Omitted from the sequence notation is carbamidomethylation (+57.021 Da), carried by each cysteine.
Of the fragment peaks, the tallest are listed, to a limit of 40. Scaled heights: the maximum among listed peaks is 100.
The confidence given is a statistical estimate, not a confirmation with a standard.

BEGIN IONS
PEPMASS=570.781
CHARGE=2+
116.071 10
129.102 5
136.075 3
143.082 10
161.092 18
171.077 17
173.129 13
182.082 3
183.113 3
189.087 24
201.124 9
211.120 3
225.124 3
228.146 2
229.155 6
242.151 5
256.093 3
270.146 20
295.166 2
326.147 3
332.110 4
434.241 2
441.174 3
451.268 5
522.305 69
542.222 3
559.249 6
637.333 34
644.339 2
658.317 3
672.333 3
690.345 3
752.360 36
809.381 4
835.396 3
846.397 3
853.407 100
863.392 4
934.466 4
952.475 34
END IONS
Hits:
  STVTDDARLY (confidence 99%)
Molecular formula: C48H77N13O19
Bonds covered: 8 of 9
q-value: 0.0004
Protein match: Large ribosomal subunit protein eL18 (rpl-18, O45946)
Protein's organism: Caenorhabditis elegans
Precursor neutral mass: 1139.547 Da
Peak assignments: immonium Y (136.08) | a2 (161.09) | b2-H2O (171.08) | internal TV-CO (173.13) | y1 (182.08) | internal TV-H2O (183.11) | b2 (189.09) | internal TV (201.12) | internal AR (228.15) | b3-H2O (270.15) | y2 (295.17) | internal TDD (332.11) | y3-NH3 (434.24) | y3 (451.27) | y4 (522.31) | y5 (637.33) | y6 (752.36) | y7-H2O (835.40) | b8 (846.40) | y7 (853.41) | y8-H2O (934.47) | y8 (952.48)

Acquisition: Species of origin: Caenorhabditis elegans. Recorded for this sample: strain: syp-4::ha(ie29); gfp::cosa-1(meIs8); genotype: HA-tagged SYP-4, GFP-tagged COSA-1; material: meiotic nuclei from germline; time: young adult (48 hours after L1); medium: peptone-enriched nematode growth medium with E. coli OP50; treatment: bait: anti-HA antibody (SYP-4::HA); extract: anti-HA immunoprecipitation, in-gel digestion. Peptides were generated by digestion with chymotrypsin.